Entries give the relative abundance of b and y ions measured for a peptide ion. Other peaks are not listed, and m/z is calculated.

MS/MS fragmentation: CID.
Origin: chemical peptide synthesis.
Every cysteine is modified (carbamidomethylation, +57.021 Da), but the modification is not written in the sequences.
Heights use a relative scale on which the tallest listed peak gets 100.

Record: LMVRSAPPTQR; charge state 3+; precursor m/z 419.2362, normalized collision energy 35
(175.119,1) [y1]
(245.132,15) [b2]
(250.654,1) [b4^2+]
(251.143,2) [y4^2+]
(299.669,100) [y5^2+]
(303.178,2) [y2]
(329.689,54) [b6^2+]
(378.704,34) [y7^2+]
(404.225,6) [y3]
(456.754,3) [y8^2+]
(477.265,2) [b9^2+]
(500.301,3) [b4]
(501.278,42) [y4]
(506.288,59) [y9^2+]
(571.809,19) [y10^2+]
(598.331,33) [y5]
(658.370,59) [b6]

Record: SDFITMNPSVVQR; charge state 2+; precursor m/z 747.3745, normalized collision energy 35
(303.178,6) [y2]
(350.135,12) [b3]
(402.246,31) [y3]
(463.219,11) [b4]
(501.314,6) [y4]
(564.266,15) [b5]
(572.811,4) [y10^2+]
(588.346,5) [y5]
(646.345,10) [y11^2+]
(685.399,100) [y6]
(695.307,23) [b6]
(703.858,2) [y12^2+]
(799.442,60) [y7]
(809.350,30) [b7]
(906.403,2) [b8]
(930.483,24) [y8]
(993.435,4) [b9]
(1031.530,45) [y9]
(1092.503,16) [b10]
(1144.614,6) [y10]
(1191.571,6) [b11]
(1319.630,6) [b12]

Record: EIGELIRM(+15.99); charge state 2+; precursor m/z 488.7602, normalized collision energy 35
(166.053,10) [y1]
(243.134,10) [b2]
(274.665,1) [y4^2+]
(300.155,13) [b3]
(322.154,100) [y2]
(339.186,6) [y5^2+]
(367.697,18) [y6^2+]
(424.239,2) [y7^2+]
(429.198,4) [b4]
(435.238,58) [y3]
(542.282,6) [b5]
(548.323,81) [y4]
(655.366,7) [b6]
(677.365,3) [y5]
(734.387,39) [y6]
(811.467,9) [b7]

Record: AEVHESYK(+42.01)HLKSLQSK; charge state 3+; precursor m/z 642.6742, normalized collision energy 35
(201.087,10) [b2]
(234.145,3) [y2]
(281.663,2) [y5^2+]
(300.155,3) [b3]
(362.203,3) [y3]
(402.253,3) [y7^2+]
(408.680,5) [b7^2+]
(437.214,13) [b4]
(470.782,13) [y8^2+]
(475.287,3) [y4]
(555.835,8) [y9^2+]
(562.320,48) [y5]
(566.257,16) [b5]
(618.804,30) [b10^2+]
(637.367,2) [y10^2+]
(653.289,2) [b6]
(680.883,52) [y11^2+]
(682.852,8) [b11^2+]
(690.414,24) [y6]
(745.404,87) [y12^2+]
(782.910,5) [b13^2+]
(803.499,13) [y7]
(813.934,100) [y13^2+]
(816.352,3) [b7]
(846.939,11) [b14^2+]
(863.468,38) [y14^2+]
(890.455,17) [b15^2+]
(940.557,8) [y8]
(986.458,10) [b8]
(1123.517,2) [b9]

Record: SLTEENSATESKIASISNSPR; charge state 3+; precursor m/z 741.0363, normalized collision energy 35
(272.172,3) [y2]
(302.171,3) [b3]
(359.204,4) [y3]
(416.220,2) [y8^2+]
(431.214,2) [b4]
(473.247,15) [y4]
(536.809,2) [y10^2+]
(560.279,36) [y5]
(580.325,8) [y11^2+]
(639.296,7) [b12^2+]
(644.846,3) [y12^2+]
(673.363,12) [y6]
(674.299,43) [b6]
(695.370,18) [y13^2+]
(730.889,6) [y14^2+]
(731.357,23) [b14^2+]
(760.395,31) [y7]
(761.331,11) [b7]
(774.405,13) [y15^2+]
(831.432,56) [y8]
(832.368,17) [b8]
(874.931,9) [b17^2+]
(895.948,38) [y17^2+]
(931.953,2) [b18^2+]
(933.416,5) [b9]
(944.516,5) [y9]
(960.469,34) [y18^2+]
(975.469,8) [b19^2+]
(1010.993,100) [y19^2+]
(1023.995,1) [b20^2+]
(1062.459,3) [b10]
(1149.491,2) [b11]
(1277.586,3) [b12]

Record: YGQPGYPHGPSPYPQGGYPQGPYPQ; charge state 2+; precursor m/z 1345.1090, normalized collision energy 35
(503.225,3) [b5]
(504.245,2) [y4]
(561.267,5) [y5]
(666.288,3) [b6]
(763.341,2) [b7]
(786.378,28) [y7]
(900.400,6) [b8]
(949.441,3) [y8]
(957.421,2) [b9]
(1006.463,4) [y9]
(1012.469,6) [y19^2+]
(1054.474,2) [b10]
(1063.484,15) [y10]
(1064.979,8) [b20^2+]
(1094.000,4) [y20^2+]
(1141.506,11) [b11]
(1171.037,44) [y22^2+]
(1191.543,1) [y11]
(1223.548,100) [b23^2+]
(1235.067,2) [y23^2+]
(1238.559,6) [b12]
(1263.577,3) [y24^2+]
(1272.074,7) [b24^2+]
(1288.596,39) [y12]
(1401.622,43) [b13]
(1451.659,2) [y13]
(1498.675,1) [b14]
(1548.712,5) [y14]
(1626.734,15) [b15]
(1683.755,9) [b16]
(1740.776,3) [b17]
(1789.818,3) [y17]
(1903.840,25) [b18]

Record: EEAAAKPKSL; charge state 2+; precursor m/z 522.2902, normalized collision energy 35
(219.134,30) [y2]
(259.092,20) [b2]
(330.130,20) [b3]
(357.729,10) [y7^2+]
(393.248,100) [y8^2+]
(444.282,80) [y4]
(456.743,50) [b9^2+]
(457.769,20) [y9^2+]
(472.204,20) [b5]
(572.377,70) [y5]
(643.414,80) [y6]
(714.451,50) [y7]
(785.488,70) [y8]
(825.446,40) [b8]

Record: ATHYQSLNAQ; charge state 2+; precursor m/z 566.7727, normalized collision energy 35
(218.114,17) [y2]
(310.151,4) [b3]
(332.156,18) [y3]
(401.198,3) [b7^2+]
(445.241,9) [y4]
(458.220,6) [b8^2+]
(473.214,8) [b4]
(480.730,7) [y8^2+]
(493.738,25) [b9^2+]
(531.254,9) [y9^2+]
(532.273,28) [y5]
(601.273,30) [b5]
(660.331,4) [y6]
(688.305,12) [b6]
(801.389,48) [b7]
(823.394,4) [y7]
(915.432,53) [b8]
(960.453,1) [y8]
(986.469,100) [b9]

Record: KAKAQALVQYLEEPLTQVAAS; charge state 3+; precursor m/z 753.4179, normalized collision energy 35
(405.763,6) [b8^2+]
(469.793,6) [b9^2+]
(551.324,12) [b10^2+]
(598.367,4) [b6]
(607.866,26) [b11^2+]
(672.388,37) [b12^2+]
(689.383,27) [y7]
(711.451,6) [b7]
(736.909,63) [b13^2+]
(785.435,4) [b14^2+]
(786.436,10) [y8]
(810.520,8) [b8]
(841.977,12) [b15^2+]
(892.501,10) [b16^2+]
(915.478,6) [y9]
(938.578,2) [b9]
(956.531,29) [b17^2+]
(1006.065,71) [b18^2+]
(1041.583,100) [b19^2+]
(1044.521,4) [y10]
(1077.102,22) [b20^2+]
(1157.605,2) [y11]

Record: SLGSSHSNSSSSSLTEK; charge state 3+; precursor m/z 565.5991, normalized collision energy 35
(201.123,5) [b2]
(463.227,2) [y9^2+]
(490.287,1) [y4]
(577.319,1) [y5]
(664.351,3) [y6]
(719.326,3) [y14^2+]
(747.837,100) [y15^2+]
(751.383,5) [y7]
(838.415,1) [y8]

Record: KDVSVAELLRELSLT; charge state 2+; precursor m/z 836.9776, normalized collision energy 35
(244.129,2) [b2]
(343.198,5) [b3]
(430.230,2) [b4]
(433.266,1) [y4]
(478.277,1) [b9^2+]
(529.298,9) [b5]
(537.314,3) [y9^2+]
(556.327,3) [b10^2+]
(562.308,3) [y5]
(572.832,3) [y10^2+]
(600.335,7) [b6]
(620.848,16) [b11^2+]
(622.366,3) [y11^2+]
(665.882,4) [y12^2+]
(677.390,42) [b12^2+]
(715.417,5) [y13^2+]
(718.409,33) [y6]
(720.906,72) [b13^2+]
(729.378,12) [b7]
(772.930,8) [y14^2+]
(777.448,100) [b14^2+]
(831.493,3) [y7]
(842.462,4) [b8]
(944.578,16) [y8]
(955.546,14) [b9]
(1073.620,16) [y9]
(1111.647,12) [b10]
(1144.657,41) [y10]
(1240.690,8) [b11]
(1243.726,6) [y11]
(1330.758,11) [y12]
(1353.774,8) [b12]
(1429.826,11) [y13]
(1440.806,3) [b13]
(1544.853,7) [y14]

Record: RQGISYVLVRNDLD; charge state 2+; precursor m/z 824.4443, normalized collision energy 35
(586.849,5) [b10^2+]
(632.300,2) [y5]
(643.870,3) [b11^2+]
(653.854,2) [y11^2+]
(701.383,100) [b12^2+]
(705.368,2) [b6]
(731.368,1) [y6]
(757.926,18) [b13^2+]
(804.436,4) [b7]
(844.452,1) [y7]
(917.520,4) [b8]
(1016.589,6) [b9]
(1193.616,1) [y10]
(1363.722,2) [y12]
(1491.780,1) [y13]